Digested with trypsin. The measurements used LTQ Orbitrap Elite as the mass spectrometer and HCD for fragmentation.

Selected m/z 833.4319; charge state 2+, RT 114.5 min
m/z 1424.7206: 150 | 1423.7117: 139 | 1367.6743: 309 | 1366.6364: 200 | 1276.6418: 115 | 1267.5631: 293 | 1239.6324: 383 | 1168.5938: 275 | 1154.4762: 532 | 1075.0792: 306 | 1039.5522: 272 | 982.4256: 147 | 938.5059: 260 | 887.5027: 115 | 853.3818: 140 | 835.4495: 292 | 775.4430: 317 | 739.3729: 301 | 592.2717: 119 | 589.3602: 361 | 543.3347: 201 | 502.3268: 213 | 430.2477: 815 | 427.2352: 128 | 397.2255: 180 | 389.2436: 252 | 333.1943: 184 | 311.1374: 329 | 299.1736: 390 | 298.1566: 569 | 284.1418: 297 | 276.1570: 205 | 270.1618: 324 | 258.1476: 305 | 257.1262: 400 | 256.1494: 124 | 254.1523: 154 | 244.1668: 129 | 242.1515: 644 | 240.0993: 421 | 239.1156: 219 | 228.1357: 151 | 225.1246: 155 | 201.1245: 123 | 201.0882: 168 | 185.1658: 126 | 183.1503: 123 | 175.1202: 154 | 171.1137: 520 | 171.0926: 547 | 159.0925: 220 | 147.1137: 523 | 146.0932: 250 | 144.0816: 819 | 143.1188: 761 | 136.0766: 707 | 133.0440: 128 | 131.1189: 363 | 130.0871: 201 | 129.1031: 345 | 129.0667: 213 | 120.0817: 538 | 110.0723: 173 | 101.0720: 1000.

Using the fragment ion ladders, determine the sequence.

The 2+ precursor at m/z 833.4319 corresponds to a neutral mass of 1664.849 Da.

The y ions, taken from the C-terminus, build up from water plus a proton (19.018):
y1 147.1137: +128.0959 = K
y2 276.1570: +129.0433 = E
y3 389.2436: +113.0866 = L/I
y4 502.3268: +113.0832 = L/I
y5 589.3602: +87.0334 = S
y6 775.4430: +186.0828 = W
y7 938.5059: +163.0629 = Y
y8 1039.5522: +101.0463 = T
y9 1168.5938: +129.0416 = E
y10 1239.6324: +71.0386 = A
Remaining mass between the last y ion and MH+: 426.22 = a stretch of undetermined residues

b series (read from the N-terminus; start 1.007, a proton):
b2 171.1137: +170.1064 = tentatively A + V, or G + L/I, order unknown
b3 299.1736: +128.0599 = Q
b4 427.2352: +128.0616 = Q

Together the steps give [170.1064 Da]QQAETYWSLLEK, with each open stretch written as its mass. L is written for L/I.

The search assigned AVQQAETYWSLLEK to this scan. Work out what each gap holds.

The gap of 170.1064 is AV, calculated 170.106.
Its calculated mass is 1664.841 Da, and the precursor gives 1664.849.

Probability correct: 99%
Peak annotations:
y1: 147.11
y2: 276.16
y3: 389.24
y4: 502.33
y5: 589.36
y6: 775.44
y7: 938.51
y8: 1039.55
y9: 1168.59
y10: 1239.63
b2: 171.11
b3: 299.17
b4: 427.24
y1-H2O: 129.10
y1-NH3: 130.09
y2-H2O: 258.15
y12-H2O++: 739.37
a2: 143.12
Imm-Q: 101.07
Imm-Y: 136.08
Imm-W: 159.09